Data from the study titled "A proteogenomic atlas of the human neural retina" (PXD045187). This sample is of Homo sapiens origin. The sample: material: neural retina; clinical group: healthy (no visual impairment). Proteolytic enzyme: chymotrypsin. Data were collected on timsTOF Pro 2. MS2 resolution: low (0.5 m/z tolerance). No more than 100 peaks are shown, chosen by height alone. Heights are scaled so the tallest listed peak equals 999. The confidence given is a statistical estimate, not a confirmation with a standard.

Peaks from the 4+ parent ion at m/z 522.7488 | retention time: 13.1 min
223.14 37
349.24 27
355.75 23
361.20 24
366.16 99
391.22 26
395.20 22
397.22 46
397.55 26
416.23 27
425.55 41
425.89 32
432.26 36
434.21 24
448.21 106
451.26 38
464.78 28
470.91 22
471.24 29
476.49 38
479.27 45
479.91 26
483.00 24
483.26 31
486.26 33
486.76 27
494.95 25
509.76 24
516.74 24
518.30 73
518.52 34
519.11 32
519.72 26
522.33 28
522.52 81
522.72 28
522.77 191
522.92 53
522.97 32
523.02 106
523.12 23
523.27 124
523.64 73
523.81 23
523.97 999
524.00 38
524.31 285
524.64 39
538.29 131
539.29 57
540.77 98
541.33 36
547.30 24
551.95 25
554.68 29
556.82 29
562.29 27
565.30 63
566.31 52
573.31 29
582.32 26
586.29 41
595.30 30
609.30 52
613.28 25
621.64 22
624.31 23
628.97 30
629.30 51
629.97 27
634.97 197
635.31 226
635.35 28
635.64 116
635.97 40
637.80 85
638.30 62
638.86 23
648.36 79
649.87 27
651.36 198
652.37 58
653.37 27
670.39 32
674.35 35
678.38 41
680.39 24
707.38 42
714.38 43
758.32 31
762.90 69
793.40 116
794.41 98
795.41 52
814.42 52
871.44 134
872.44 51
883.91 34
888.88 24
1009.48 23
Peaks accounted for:
| m/z | ion |
|---|---|
| 451.26 | y3 +REF |
| 538.29 | y4 +S |
| 651.36 | y5 +I |
| 814.42 | y6 +Y |
| 871.44 | y7 +G |
| 562.29 | y9++ +DH |
| 635.31 | y15+++ |
| 483.26 | b8++ |
| 540.77 | b9++ +D |
| 609.30 | b10++ +H |
| 637.80 | b11++ +G |
| 518.30 | p-H2O++++ |
| 539.29 | y4 13C |
| 652.37 | y5 13C |
| 872.44 | y7 13C |
First choice: GKHNERQDDHGYISREF - 90%
Modifications: none
Formula: C88H130N30O30
Precursor error: +4.4 ppm
Backbone bonds with an ion: 8 of 16
Protein: Alpha-crystallin A chain (CRYAA, P02489)
Location: 98-114
Cleavage: one end was not made by the enzyme
Order not shown by the fragments: G1-K2, H3-D8, R15-F17